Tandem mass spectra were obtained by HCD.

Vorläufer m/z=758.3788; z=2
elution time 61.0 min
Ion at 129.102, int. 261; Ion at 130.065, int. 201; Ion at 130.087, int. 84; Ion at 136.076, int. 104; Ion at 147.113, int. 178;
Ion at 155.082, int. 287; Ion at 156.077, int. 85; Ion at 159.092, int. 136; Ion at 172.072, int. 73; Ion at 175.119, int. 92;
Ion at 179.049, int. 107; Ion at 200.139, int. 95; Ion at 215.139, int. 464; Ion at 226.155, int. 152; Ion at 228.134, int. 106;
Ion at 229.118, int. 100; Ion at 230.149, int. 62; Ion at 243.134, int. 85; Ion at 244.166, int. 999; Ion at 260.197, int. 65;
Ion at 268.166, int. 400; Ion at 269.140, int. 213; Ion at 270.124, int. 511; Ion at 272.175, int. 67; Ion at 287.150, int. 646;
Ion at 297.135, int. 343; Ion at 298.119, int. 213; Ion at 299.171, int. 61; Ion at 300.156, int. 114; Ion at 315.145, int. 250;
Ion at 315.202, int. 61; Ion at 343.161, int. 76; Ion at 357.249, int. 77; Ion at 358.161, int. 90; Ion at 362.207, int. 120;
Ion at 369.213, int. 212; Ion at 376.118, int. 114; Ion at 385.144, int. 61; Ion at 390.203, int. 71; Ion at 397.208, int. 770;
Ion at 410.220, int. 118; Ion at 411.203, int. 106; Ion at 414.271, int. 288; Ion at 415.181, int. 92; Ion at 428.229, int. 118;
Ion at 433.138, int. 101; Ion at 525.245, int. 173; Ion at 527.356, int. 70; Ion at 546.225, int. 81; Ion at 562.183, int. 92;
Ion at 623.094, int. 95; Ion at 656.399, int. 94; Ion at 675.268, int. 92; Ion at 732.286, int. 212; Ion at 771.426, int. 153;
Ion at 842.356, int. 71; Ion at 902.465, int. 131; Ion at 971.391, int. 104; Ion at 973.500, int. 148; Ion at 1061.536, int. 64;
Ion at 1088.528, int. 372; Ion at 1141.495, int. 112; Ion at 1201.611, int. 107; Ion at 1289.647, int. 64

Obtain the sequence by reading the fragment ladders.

With m/z 758.3788 and charge 2+, the precursor has a neutral mass of 1514.743 Da.

y-ion series, C-terminus onward, starting at 19.018 (water plus a proton):
y1 147.113: +128.095 = K
y2 244.166: +97.053 = P
y3 357.249: +113.083 = L/I
y4 414.271: +57.022 = G
y5 527.356: +113.085 = L/I
y6 656.399: +129.043 = E
y7 771.426: +115.027 = D
y8 902.465: +131.039 = M
y9 973.500: +71.035 = A
y10 1088.528: +115.028 = a mass that would fit D
y11 1201.611: +113.083 = L/I
The last y ion falls 314.14 short of MH+, which corresponds to a gap that fits Q + W (order open)

In the b series, reading runs from the N-terminus and begins at a proton (1.007):
b2 315.145: +314.138 = a gap that fits Q + W (order open)
b3 428.229: +113.084 = L/I

That gives <314.138>L<115.028>AMDELGLPK; these steps do not settle the rest. L = Leu or Ile.

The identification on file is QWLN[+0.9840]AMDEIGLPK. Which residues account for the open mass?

QW weighs 314.138, for the gap of 314.138.
N[+0.9840] weighs 115.027, for the gap of 115.028.
Calculated mass 1514.744 Da; observed 1514.743 Da.

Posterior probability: 99%
Matched peaks: y1-H2O 129.102, y1-NH3 130.087, y1 147.113, imm. W 159.092, EI-CO internal 215.139, y2-H2O 226.155, LN[+0.9840] internal 229.118, EI internal 243.134, y2 244.166, GLP internal 268.166, a2 287.150, b2-H2O 297.135, b2-NH3 298.119, LN[+0.9840]A internal 300.156, b2 315.145, y3 357.249, DEI internal 358.161, MDE internal 376.118, b3-H2O 410.220, b3-NH3 411.203, y4 414.271, DEIG internal 415.181, b3 428.229, N[+0.9840]AMD internal 433.138, b4-H2O 525.245, y5 527.356, y6 656.399, y7 771.426, b7-H2O 842.356, y8 902.465, b8-H2O 971.391, y9 973.500, y10 1088.528, b10-H2O 1141.495, y11 1201.611